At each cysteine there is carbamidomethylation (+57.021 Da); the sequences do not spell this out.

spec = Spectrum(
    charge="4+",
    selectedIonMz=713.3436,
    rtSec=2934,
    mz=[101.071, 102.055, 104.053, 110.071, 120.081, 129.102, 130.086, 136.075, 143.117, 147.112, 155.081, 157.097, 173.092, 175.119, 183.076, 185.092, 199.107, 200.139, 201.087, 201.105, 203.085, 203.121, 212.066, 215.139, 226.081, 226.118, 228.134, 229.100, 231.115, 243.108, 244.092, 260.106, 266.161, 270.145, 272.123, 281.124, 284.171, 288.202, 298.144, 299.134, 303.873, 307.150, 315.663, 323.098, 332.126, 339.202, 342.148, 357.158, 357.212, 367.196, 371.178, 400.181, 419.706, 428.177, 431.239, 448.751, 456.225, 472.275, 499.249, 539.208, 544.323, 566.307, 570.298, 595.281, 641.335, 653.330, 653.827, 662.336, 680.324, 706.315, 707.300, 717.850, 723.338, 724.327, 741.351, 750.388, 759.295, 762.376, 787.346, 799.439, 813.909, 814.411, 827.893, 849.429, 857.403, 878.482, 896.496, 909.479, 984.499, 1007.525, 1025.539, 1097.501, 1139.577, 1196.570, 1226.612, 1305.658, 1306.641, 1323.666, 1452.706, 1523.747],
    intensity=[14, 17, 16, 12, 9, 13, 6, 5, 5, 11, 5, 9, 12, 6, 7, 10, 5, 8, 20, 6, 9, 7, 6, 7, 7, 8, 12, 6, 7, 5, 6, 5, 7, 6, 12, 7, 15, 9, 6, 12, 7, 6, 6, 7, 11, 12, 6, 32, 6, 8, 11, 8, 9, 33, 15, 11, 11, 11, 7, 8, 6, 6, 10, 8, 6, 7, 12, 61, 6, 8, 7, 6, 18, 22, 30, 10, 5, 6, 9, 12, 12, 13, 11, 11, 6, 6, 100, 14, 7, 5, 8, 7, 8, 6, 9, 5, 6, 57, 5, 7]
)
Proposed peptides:
#1 EAALNNQPMQVMAEPSNEPSPALFHK - very strong
Formula: C123H192N34O40S2
Monoisotopic mass: 2849.3476 Da
Share of listed intensity explained: 76%
Cleavages seen: 18 of 25
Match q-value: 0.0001
Taxon: Homo sapiens
Neutral mass: 2849.345 Da
Order not shown by the fragments: E1-A2, L4-N5, N6-Q7, P8-Q10, S20-A22
Matched peaks: 896.50 -> y8 | 662.34 -> y12^2+ | 1323.67 -> y12 | 428.18 -> int EPSN | 357.16 -> int QPM | 741.35 -> b7 | 724.33 -> b7-NH3 | 201.09 -> b2 | 723.34 -> b7-H2O | 102.06 -> a1 | 104.05 -> imm. M | 431.24 -> y3 | 284.17 -> y2 | 101.07 -> imm. Q | 129.10 -> y1-H2O | 299.13 -> int PSN | 653.83 -> y12-NH3^2+ | 799.44 -> y7 | 110.07 -> imm. H | 272.12 -> b3 | 228.13 -> int LN | 173.09 -> a2 | 448.75 -> y8^2+ | 827.89 -> y15^2+ | 147.11 -> y1 | 332.13 -> int MAE | 456.23 -> int PMQV | 570.30 -> y10^2+ | 185.09 -> int PS | 203.09 -> int MA | 1226.61 -> y11 | 120.08 -> imm. F | 157.10 -> int PS-CO | 367.20 -> b4-H2O | 1139.58 -> y10 | 200.14 -> int LN-CO | 1025.54 -> y9 | 226.12 -> int QP | 595.28 -> b6-H2O | 499.25 -> b5 | 203.12 -> int VM-CO | 1097.50 -> b10 | 183.08 -> b2-H2O | 226.08 -> int NE-H2O | 653.33 -> y12-H2O^2+ | 281.12 -> int PSN-H2O | 266.16 -> y2-H2O | 231.12 -> int VM | 1523.75 -> y14 | 1196.57 -> b11 | 878.48 -> y8-H2O | 244.09 -> int NE | 717.85 -> y13-H2O^2+ | 229.10 -> int PM | 201.11 -> int PM-CO | 544.32 -> y4 | 762.38 -> y14^2+ | 566.31 -> int PALFH | 1306.64 -> y12-NH3 | 130.09 -> y1-NH3 | 1007.53 -> y9-H2O | 1305.66 -> y12-H2O | 243.11 -> int NQ | 1452.71 -> y13 | 260.11 -> int MQ

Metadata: Taxon: Homo sapiens. Sample conditions: material: right atrium biopsy; clinical group: mitral valve regurgitation; fraction: 12. Protease: trypsin. MS2 spectra: HCD, acquired on Q Exactive.